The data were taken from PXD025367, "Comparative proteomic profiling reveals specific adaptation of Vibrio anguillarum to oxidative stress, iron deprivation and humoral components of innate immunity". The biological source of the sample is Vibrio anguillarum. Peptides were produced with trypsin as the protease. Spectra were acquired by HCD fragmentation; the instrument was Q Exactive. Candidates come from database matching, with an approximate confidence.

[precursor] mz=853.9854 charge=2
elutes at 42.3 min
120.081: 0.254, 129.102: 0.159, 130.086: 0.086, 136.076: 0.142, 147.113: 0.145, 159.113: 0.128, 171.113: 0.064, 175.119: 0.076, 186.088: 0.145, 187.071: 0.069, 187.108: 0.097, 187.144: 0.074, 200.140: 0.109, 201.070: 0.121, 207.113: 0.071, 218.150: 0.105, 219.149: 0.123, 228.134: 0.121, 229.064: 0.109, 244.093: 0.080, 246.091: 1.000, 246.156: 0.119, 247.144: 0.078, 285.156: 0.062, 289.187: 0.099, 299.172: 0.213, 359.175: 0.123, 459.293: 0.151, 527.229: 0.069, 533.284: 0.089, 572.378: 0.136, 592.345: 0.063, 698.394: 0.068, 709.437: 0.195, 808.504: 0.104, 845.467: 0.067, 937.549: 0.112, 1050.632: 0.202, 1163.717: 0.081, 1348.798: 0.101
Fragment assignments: y1 +K (147.11), y2 +A (218.15), y3 +A (289.19), y5 +GL (459.29), y6 +L (572.38), y7 +H (709.44), y8 +V (808.50), y9 +E (937.55), y10 +L (1050.63), y11 +I (1163.72), y13 +GQ (1348.80), b2 +MN (246.09), b3 +I (359.18), y1-H2O (129.10), y1-NH3 (130.09), y2-H2O (200.14), b2-NH3 (229.06), b5-NH3 (527.23), precursor-NH3^2 (845.47), IG internal (171.11), GQ internal (186.09), NI internal (228.13), NIG internal (285.16), IGQ internal (299.17)
Rank 1: MNIGQILEVHLGLAAK
Est. probability: 99%
Mods: none; Formula: C76H131N21O21S; Calculated monoisotopic mass: 1705.9549 Da; Precursor mass error: +0.8 ppm; Backbone bonds with an ion: 12 of 15; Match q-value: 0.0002; Source protein: DNA-directed RNA polymerase subunit beta (rpoB, A0A1Q1L9C9); Location: 1107-1122; Precursor neutral mass: 1705.956 Da; Order taken from the database: M1-N2, G4-Q5, G12-L13